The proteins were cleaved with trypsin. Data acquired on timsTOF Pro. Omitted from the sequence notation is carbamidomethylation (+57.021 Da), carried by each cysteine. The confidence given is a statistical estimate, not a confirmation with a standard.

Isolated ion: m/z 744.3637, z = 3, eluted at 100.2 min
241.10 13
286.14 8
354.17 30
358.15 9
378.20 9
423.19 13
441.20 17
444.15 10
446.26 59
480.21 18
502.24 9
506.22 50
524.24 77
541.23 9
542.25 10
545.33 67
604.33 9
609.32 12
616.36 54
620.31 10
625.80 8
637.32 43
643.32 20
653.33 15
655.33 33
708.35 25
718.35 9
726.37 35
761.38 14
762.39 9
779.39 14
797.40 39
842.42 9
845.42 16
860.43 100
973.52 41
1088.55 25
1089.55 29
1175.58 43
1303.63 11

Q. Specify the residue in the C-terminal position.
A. K (lysine).

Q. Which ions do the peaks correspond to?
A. y4 at 446.26 | y5 at 545.33 | y6 at 616.36 | y8 at 860.43 | y9 at 973.52 | y10 at 1088.55 | y16(2+) at 845.42 | b3 at 354.17 | b4 at 441.20 | b5 at 542.25 | b6 at 655.33 | b7 at 726.37 | b8 at 797.40 | y8-18 at 842.42 | b4-18 at 423.19 | b5-18 at 524.24 | b6-18 at 637.32 | b7-18 at 708.35 | b8-18 at 779.39 | int. VGE at 286.14 | y10 13C at 1089.55

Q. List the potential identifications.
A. (-17.03)-QLESTIAAM(+15.99)QADLDEAVGELK
Estimated confidence: 99%

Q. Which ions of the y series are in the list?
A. y4, y5, y6, y8, y9, y10 and y16.

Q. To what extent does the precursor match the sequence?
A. Computed m/z 744.3631, giving +0.8 ppm error.

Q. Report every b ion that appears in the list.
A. b3, b4, b5, b6, b7 and b8.